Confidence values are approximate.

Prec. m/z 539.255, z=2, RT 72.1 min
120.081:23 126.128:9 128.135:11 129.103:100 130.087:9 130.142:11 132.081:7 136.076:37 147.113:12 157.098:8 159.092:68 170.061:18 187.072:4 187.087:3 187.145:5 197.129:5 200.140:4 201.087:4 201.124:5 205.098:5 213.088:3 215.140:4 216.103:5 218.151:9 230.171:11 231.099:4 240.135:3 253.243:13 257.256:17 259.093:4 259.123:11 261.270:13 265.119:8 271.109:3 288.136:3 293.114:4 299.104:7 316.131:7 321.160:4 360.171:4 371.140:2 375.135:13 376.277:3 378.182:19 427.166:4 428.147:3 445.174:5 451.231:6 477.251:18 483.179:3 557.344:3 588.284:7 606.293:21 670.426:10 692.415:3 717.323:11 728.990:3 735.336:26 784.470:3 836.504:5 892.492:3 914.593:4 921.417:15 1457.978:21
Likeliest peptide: GVWEEVGCAK (high)
Monoisotopic mass: 1076.4961 Da
Intensity explained: 53%
Cleavages seen: 8 of 9
From protein: Proteasome assembly chaperone 1 (PSMG1, O95456)
Precursor neutral mass: 1076.495 Da
Residues the ladder does not order: G1-V2
Ion assignments: {"a2": 129.103, "imm W": 159.092, "y7": 735.336, "y6": 606.293, "y4": 378.182, "y5": 477.251, "y8": 921.417, "y1": 147.113, "y7-H2O": 717.323, "y2": 218.151, "y1-NH3": 130.087, "b2": 157.098, "y6-H2O": 588.284, "int(WE)": 316.131, "y2-NH3": 201.124, "int(WEE)": 445.174, "int(EE)": 259.093, "y3": 321.160, "int(EE-CO)": 231.099, "int(WEE-H2O)": 427.166, "y2-H2O": 200.140, "y4-H2O": 360.171, "int(WE-CO)": 288.136}

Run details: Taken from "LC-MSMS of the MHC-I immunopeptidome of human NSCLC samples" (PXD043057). Sample origin: Homo sapiens. Recorded for this sample: material: lung tumor tissue; clinical group: non-small cell lung carcinoma; extract: MHC class I immunoprecipitation (W6/32), eluted peptides. The peptides were measured without protease digestion. MS used: orbitrap.